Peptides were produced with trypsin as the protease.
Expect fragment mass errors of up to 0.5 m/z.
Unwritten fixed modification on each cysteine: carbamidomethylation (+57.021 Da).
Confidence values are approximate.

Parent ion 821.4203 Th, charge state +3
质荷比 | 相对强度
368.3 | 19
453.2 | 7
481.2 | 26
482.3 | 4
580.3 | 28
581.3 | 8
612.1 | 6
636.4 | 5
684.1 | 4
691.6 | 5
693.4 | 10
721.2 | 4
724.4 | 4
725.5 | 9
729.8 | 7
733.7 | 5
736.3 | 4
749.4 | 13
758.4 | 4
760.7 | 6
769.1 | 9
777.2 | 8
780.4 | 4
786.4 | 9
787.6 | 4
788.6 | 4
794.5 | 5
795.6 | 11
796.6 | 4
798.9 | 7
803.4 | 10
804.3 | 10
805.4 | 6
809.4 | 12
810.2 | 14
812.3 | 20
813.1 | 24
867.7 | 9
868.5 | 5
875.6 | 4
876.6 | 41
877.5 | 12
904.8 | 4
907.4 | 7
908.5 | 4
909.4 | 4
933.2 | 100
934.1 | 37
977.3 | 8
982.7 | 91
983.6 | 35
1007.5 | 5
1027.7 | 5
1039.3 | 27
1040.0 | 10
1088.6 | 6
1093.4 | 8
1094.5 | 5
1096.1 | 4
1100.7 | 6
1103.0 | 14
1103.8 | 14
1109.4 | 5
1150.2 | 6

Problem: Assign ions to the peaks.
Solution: 481.2 (b4-H2O) | 580.3 (b5-H2O) | 636.4 (y5) | 693.4 (b6-H2O or y19(3+)) | 725.5 (y13(2+)) | 749.4 (y6) | 769.1 (y14(2+)) | 803.4 (y15-H2O(2+)) | 812.3 (y15(2+)) | 876.6 (y16(2+)) | 909.4 (b8-NH3) | 933.2 (y17(2+)) | 982.7 (y18(2+)) | 1007.5 (y8) | 1039.3 (y19(2+)) | 1103.0 (y20(2+))

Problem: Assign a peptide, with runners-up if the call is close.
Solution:
  EQQIVIQSSGGLSKEEIENM[Oxidation]VK (0.99)

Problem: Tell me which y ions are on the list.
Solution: y5, y6, y8, y13, y14, y15, y16, y17, y18, y19 and y20.

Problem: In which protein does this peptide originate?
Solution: Stress-70 protein, mitochondrial (CGI_10016162, K1P9D0), residues 558 to 579; the same sequence is also encoded elsewhere (other genes: 6).

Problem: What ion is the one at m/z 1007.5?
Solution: m/z 1007.5 = y8; the last 8 residues (EEIENMVK), charge 1+.